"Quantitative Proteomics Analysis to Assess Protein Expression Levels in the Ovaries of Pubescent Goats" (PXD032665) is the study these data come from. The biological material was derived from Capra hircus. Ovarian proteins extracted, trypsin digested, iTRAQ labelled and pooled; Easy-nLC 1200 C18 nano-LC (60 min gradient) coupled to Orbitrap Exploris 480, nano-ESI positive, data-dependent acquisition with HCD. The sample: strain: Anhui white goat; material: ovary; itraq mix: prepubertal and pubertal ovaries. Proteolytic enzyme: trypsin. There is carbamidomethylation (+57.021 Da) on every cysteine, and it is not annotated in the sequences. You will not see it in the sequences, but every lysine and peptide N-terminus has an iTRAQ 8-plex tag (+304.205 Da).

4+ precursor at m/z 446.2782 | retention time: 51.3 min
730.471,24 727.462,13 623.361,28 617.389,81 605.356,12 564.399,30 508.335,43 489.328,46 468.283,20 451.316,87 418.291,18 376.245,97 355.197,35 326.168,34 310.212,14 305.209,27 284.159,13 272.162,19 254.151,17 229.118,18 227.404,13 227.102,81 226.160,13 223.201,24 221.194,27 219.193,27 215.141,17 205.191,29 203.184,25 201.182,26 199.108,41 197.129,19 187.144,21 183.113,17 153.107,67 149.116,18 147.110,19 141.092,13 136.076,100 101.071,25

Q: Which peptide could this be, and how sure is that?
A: ALQIPEVYLK - very high

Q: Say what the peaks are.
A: Q immonium at 101.071; Y immonium at 136.076; y1 2+ at 226.160; whole tag at 305.209; internal PEV at 326.168; b1 at 376.245; y1 at 451.316; b2 at 489.328; y2 at 564.399; b3 at 617.389; y3 at 727.462; b4 at 730.471

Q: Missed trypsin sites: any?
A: It has none.

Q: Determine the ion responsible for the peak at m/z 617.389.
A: m/z 617.389 represents b3, namely the first 3 residues (ALQ), charge 1+.